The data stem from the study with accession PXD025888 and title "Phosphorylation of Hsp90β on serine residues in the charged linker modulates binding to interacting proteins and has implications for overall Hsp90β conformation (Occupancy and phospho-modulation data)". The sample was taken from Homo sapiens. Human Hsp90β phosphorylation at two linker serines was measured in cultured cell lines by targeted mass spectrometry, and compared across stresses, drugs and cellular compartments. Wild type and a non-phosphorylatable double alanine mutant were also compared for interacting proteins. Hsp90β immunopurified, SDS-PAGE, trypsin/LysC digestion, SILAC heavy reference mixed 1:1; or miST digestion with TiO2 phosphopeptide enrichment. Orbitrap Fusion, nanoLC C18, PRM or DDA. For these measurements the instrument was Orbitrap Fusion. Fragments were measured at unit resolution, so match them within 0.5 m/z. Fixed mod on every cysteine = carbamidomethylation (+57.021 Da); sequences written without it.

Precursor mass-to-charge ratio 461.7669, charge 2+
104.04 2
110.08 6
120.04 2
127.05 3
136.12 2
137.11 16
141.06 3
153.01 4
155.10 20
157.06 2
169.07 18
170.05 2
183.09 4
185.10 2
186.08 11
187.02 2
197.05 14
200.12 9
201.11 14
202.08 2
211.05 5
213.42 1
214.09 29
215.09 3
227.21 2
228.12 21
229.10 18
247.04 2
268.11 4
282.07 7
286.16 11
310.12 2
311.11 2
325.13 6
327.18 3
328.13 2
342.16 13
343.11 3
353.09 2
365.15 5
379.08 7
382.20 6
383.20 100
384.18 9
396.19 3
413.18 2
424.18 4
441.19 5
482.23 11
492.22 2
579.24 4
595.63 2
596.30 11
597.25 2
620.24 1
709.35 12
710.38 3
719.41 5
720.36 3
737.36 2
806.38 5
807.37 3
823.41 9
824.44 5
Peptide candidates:
#1 VNINVPMK(+8.01), 99%
Backbone bonds with an ion: 7 of 7
Source protein: Cullin-1 (CUL1, Q13616)
Precursor neutral mass: 921.519 Da
Fragment assignments:
* 383.20 = y3
* 214.09 = b2
* 155.10 = y1
* 137.11 = y1-H2O
* 197.05 = b2-NH3
* 709.35 = y6
* 286.16 = y2
* 482.23 = y4
* 186.08 = a2
* 596.30 = y5
* 384.18 = y3 iso1
* 823.41 = y7
* 441.19 = b4
* 806.38 = y7-NH3
* 365.15 = y3-H2O
* 824.44 = y7 iso1
* 424.18 = b4-NH3
* 579.24 = y5-NH3
* 268.11 = y2-H2O
* 327.18 = b3
* 710.38 = y6 iso1
* 807.37 = y7-NH3 iso1
* 597.25 = y5 iso1
* 104.04 = immonium M
* 310.12 = b3-NH3